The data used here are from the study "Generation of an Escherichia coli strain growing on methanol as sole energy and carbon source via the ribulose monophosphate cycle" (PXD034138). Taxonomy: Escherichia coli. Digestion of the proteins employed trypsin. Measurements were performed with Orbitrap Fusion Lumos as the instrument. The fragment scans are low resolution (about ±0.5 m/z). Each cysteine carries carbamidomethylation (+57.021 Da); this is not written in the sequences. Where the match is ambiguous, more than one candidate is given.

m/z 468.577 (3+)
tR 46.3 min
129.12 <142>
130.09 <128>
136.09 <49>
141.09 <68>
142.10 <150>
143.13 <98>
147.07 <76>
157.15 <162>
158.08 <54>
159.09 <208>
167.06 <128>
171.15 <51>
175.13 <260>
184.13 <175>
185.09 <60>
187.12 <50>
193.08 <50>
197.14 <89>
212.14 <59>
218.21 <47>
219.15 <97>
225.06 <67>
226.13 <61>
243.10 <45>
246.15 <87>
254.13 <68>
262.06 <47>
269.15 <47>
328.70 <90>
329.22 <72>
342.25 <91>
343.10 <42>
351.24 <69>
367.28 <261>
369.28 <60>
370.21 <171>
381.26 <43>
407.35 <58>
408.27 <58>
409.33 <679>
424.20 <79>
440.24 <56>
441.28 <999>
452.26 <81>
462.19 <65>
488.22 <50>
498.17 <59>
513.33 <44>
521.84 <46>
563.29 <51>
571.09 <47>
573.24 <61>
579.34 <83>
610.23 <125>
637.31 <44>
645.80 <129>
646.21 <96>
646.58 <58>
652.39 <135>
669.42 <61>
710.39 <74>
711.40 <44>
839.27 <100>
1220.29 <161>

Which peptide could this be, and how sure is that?
LASHREFTTWR
Confidence: confident
Next best: nothing close

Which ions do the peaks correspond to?
a2 or y1-H2O 157.15, imm. W 159.09, b2-H2O 167.06, y1 175.13, b3-H2O 254.13, a4 381.26, b4 409.33, y3 462.19, y7(2+) 498.17, y4 563.29, y9(2+) 610.23, y10(2+) 645.80, y5 710.39, y5 13C 711.40, y6 839.27

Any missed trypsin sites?
Yes, 1; the enzyme did not cut after R5.

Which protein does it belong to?
Uridine phosphorylase (udp, P12758), residues 44 to 54.